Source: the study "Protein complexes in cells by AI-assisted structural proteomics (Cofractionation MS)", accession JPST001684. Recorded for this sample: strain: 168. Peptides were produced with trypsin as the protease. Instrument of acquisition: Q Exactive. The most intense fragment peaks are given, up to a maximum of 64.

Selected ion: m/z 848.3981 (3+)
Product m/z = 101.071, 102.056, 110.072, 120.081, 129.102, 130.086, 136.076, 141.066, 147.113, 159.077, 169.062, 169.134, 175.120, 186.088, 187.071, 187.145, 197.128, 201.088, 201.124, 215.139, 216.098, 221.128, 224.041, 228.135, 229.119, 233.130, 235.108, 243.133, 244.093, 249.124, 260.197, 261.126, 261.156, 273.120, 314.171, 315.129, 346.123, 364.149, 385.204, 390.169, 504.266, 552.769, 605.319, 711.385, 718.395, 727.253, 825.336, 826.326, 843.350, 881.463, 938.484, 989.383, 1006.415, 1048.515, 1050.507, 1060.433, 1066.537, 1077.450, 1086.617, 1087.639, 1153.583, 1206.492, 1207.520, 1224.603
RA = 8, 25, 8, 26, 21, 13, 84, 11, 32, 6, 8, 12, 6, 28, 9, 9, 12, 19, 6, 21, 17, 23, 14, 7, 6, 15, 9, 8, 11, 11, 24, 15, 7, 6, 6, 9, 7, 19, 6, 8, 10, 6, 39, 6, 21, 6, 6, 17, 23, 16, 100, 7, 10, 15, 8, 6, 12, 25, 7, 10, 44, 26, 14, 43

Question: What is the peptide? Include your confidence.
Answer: ANENGEEVYAELASQGYITDEIK, probability 99%

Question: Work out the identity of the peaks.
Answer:
147.11	y1
260.20	y2
504.27	y4
605.32	y5
718.40	y6
881.46	y7
938.48	y8
1066.54	y9
1153.58	y10
1224.60	y11
186.09	b2
315.13	b3
843.35	b8
1006.42	b9
1077.45	b10
1206.49	b11
129.10	y1-H2O
130.09	y1-NH3
169.06	b2-NH3
727.25	b7-NH3
825.34	b8-H2O
826.33	b8-NH3
989.38	b9-NH3
1060.43	b10-NH3
141.07	internal-AS-H2O
159.08	internal-AS
187.07	internal-GE
187.15	internal-IT-CO
197.13	internal-IT-H2O
201.09	internal-AE
201.12	internal-EV-CO
215.14	internal-IT
216.10	internal-SQ
229.12	internal-EV
235.11	internal-YA
243.13	internal-EL
244.09	internal-NE
273.12	internal-SQG
314.17	internal-AEL
346.12	internal-TDE
364.15	internal-YAE
101.07	Q immonium
102.06	E immonium
136.08	Y immonium

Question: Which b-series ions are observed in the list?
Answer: b2, b3, b8, b9, b10 and b11.

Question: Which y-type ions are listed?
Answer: y1, y2, y4, y5, y6, y7, y8, y9, y10 and y11.

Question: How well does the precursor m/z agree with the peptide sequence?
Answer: From the calculated m/z, 848.3976, an error of +0.5 ppm follows.